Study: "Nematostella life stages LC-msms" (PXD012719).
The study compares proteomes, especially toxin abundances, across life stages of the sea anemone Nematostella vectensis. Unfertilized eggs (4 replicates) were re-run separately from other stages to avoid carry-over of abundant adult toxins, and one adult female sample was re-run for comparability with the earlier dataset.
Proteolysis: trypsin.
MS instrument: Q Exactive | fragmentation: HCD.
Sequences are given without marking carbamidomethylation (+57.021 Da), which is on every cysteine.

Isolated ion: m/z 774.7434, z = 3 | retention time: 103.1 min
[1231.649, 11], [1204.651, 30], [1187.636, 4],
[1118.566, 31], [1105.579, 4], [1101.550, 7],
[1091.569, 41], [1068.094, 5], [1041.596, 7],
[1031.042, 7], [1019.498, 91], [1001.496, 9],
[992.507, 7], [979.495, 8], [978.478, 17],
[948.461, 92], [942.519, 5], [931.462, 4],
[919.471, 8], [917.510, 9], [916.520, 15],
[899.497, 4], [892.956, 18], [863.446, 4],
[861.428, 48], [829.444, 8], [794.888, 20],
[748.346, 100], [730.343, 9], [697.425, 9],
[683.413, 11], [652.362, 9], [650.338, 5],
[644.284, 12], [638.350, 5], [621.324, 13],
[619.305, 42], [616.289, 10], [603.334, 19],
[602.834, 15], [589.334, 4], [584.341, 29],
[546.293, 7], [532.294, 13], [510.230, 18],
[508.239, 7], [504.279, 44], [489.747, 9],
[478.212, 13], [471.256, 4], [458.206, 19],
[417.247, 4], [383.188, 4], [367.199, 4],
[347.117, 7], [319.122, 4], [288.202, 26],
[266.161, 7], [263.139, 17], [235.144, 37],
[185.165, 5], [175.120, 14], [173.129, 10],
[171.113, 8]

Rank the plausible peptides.
VYSSAIKNDLLVASLEDSEIR [very strong, 99%]

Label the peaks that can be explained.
{"int(VA)": 171.113, "y1": 175.120, "a2": 235.144, "b2": 263.139, "y2": 288.202, "y3": 417.247, "int(IKND)": 471.256, "b9^2+": 489.747, "y4": 504.279, "b5": 508.239, "b10^2+": 546.293, "b11^2+": 602.834, "b11^2+ 13C": 603.334, "y5": 619.305, "b6": 621.324, "b12^2+": 652.362, "y6-H2O": 730.343, "y6": 748.346, "y7": 861.428, "y8": 948.461, "b9": 978.478, "y9-H2O": 1001.496, "y9": 1019.498, "b10": 1091.569, "y10-NH3": 1101.550, "y10": 1118.566, "b11-NH3": 1187.636, "b11": 1204.651, "y11": 1231.649}

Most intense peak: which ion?
Ion y6 is the peak at m/z 748.346: the last 6 residues (EDSEIR), charge 1+.